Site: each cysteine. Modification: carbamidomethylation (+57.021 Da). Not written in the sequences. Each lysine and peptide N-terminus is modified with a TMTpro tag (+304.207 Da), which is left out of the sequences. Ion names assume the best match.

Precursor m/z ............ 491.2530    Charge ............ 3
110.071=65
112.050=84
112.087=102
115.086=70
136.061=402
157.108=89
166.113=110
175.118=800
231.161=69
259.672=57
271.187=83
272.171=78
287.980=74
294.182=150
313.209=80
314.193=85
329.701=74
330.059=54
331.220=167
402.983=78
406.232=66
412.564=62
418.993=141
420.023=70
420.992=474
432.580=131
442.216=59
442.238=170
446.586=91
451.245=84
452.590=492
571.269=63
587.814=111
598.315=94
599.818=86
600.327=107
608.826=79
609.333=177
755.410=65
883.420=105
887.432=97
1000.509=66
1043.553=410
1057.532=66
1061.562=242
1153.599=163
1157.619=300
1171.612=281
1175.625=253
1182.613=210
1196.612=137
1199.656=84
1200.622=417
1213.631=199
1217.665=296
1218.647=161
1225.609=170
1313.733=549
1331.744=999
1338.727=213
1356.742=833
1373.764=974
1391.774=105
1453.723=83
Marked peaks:
* 175.118 = y1
* 331.220 = y2
* 166.113 = y2++
* 231.161 = b1++
* 259.672 = b2++
* 571.269 = b9++
* 157.108 = y1-H2O
* 313.209 = y2-H2O
* 314.193 = y2-NH3
* 294.182 = b3-H3PO4++
* 329.701 = b4-H3PO4++
* 1043.553 = b9-H3PO4
* 1199.656 = b10-H3PO4
* 600.327 = b10-H3PO4++
* 112.087 = immonium R-NH3
Candidate sequences:
* RGS(ph)AGGVGDRR (99%)
Mods: phosphorylation on S3
Error: -0.4 ppm
Matched intensity: 19%
Cleavages seen: 4 of 10
Source protein: Protein TMED8 (Tmed8, Q3UHI4)
Residues: 19-29
Species: Mus musculus
Precursor neutral mass: 1470.737 Da

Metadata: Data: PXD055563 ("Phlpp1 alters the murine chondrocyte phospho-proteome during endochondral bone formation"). Sample origin: Mus musculus. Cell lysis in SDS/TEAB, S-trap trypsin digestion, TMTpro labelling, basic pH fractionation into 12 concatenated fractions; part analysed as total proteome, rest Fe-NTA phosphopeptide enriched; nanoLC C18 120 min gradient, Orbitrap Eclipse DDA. Conditions of this sample: material: chondrocytes; extract: phosphopeptide enriched (Fe-NTA); fraction: 12. The proteins had been digested by trypsin.